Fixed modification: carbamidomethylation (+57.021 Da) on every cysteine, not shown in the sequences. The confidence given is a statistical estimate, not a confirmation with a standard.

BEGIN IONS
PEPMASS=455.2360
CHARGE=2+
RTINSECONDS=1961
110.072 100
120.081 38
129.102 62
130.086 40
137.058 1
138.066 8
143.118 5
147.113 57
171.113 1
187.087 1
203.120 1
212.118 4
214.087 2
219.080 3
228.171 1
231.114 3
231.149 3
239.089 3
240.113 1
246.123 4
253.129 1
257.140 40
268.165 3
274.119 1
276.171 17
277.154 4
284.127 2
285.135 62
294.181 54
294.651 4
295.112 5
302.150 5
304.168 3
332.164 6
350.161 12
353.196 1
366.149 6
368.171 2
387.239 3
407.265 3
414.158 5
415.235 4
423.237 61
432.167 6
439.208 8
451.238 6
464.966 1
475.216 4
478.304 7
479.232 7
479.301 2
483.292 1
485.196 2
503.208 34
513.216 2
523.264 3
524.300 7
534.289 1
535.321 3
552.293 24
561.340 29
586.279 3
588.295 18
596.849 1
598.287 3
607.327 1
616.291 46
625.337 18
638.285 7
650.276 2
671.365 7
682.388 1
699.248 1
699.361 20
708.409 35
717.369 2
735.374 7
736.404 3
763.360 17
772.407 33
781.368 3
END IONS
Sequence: HFM[Oxidation]AIFK
Confidence: 99%
Elemental formula: C44H64N10O9S
Monoisotopic mass: 908.4578 Da
Source protein: Advillin (AVIL, O75366)
Protein positions: 484-490
Protein's organism: Homo sapiens
Neutral mass: 908.457 Da
Peaks accounted for: 147.113 = y1 +K, 294.181 = y2 +F, 407.265 = y3 +I, 478.304 = y4 +A, 625.337 = y5 +M[Oxidation], 772.407 = y6 +F, 285.135 = b2 +HF, 432.167 = b3 +M[Oxidation], 503.208 = b4 +A, 616.291 = b5 +I, 763.360 = b6 +F, 129.102 = y1-18, 130.086 = y1-17, 276.171 = y2-18, 277.154 = y2-17, 561.340 = y5-64, 708.409 = y6-64, 368.171 = b3-64, 414.158 = b3-18, 439.208 = b4-64, 485.196 = b4-18, 552.293 = b5-64, 699.361 = b6-64, 257.140 = a2, 475.216 = a4, 588.295 = a5, 423.237 = parent-64^2, 219.080 = int M[Oxidation]A, 295.112 = int FM[Oxidation], 332.164 = int M[Oxidation]AI, 366.149 = int FM[Oxidation]A, 479.232 = int FM[Oxidation]AI, 110.072 = immonium H, 120.081 = immonium F

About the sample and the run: The sample was prepared from Homo sapiens. Proteolysis: trypsin. Method used for fragmentation: HCD.